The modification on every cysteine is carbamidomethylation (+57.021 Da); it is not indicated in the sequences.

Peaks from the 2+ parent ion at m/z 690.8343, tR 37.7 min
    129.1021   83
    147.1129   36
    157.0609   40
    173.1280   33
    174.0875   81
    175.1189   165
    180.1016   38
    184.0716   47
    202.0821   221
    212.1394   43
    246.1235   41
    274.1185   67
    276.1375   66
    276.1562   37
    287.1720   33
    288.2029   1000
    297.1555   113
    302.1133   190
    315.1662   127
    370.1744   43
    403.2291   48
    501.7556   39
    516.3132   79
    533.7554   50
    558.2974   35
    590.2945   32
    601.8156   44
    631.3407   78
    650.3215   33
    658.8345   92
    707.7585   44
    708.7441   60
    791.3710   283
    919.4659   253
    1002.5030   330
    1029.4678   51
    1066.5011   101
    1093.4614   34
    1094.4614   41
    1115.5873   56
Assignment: NSIM[Oxidation]KCDIDIR (confident, 99%)
PTMs: oxidation on M4 | Mass error: +0.2 ppm | Intensity explained: 80% | Measured neutral mass: 1379.654 Da | Order not shown by the fragments: N1-S2
Annotated peaks:
175.1189  y1
288.2029  y2
403.2291  y3
516.3132  y4
631.3407  y5
791.3710  y6
919.4659  y7
1066.5011  y8
533.7554  y8²⁺
202.0821  b2
315.1662  b3
590.2945  b5
1093.4614  b9
1002.5030  y8-CH4SO
501.7556  y8-CH4SO²⁺
1115.5873  y9-CH4SO
184.0716  b2-H2O
297.1555  b3-H2O
1029.4678  b9-CH4SO
174.0875  a2
287.1720  a3
658.8345  p-CH4SO²⁺
276.1375  int. M[Oxidation]K
1094.4614  b9 M+1

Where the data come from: Organism: Homo sapiens. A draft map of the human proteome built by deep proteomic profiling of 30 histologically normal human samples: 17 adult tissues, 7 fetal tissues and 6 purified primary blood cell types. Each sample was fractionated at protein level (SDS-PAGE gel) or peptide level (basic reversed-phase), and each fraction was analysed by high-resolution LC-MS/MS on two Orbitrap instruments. Experimental condition: clinical group: histologically normal; time: adult; material: prostate; extract: SDS-PAGE gel protein fractionation; method: gel fractionation, LTQ Orbitrap Elite; fraction: 22. Fragmentation was carried out by HCD.